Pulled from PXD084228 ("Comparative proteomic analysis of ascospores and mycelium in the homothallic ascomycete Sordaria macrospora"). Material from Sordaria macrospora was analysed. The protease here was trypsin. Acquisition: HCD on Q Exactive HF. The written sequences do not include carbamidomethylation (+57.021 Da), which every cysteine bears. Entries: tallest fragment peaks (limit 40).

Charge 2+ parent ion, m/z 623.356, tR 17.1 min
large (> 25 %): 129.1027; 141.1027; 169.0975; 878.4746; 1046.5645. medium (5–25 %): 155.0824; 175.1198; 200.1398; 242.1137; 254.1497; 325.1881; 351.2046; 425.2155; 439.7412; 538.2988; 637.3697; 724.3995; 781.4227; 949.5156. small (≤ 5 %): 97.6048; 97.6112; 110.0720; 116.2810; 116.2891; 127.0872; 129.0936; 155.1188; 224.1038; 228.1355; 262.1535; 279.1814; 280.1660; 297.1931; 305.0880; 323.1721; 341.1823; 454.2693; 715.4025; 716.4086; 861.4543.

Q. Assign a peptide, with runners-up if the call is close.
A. AKPAPGSVIYSR
How sure: 0.99

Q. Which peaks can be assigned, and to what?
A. 878.4746 y8+ | 1046.5645 y10+ | 141.1027 int PA-CO | 169.0975 int PA | 781.4227 y7+ | 439.7412 y8++ | 200.1398 b2+ | 538.2988 y4+ | 949.5156 y9+ | 724.3995 y6+ | 425.2155 y3+ | 155.0824 int PG | 637.3697 y5+ | 175.1198 y1+ | 242.1137 int PGS | 351.2046 b4-NH3+ | 341.1823 int PGSV | 323.1721 int PAPG | 297.1931 b3+ | 280.1660 b3-NH3+ | 454.2693 int PGSVI | 262.1535 y2+ | 861.4543 y8-NH3+ | 224.1038 int PGS-H2O | 127.0872 int PG-CO | 279.1814 b3-H2O+

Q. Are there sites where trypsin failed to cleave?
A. No, none.

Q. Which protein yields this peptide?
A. Acyltransferase MbtK/IucB-like conserved domain-containing protein (SMACR_07440, A0A8S8ZIL9), residues 235 to 246.

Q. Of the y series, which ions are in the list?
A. y1, y2, y3, y4, y5, y6, y7, y8, y9 and y10.

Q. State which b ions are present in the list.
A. b2 and b3.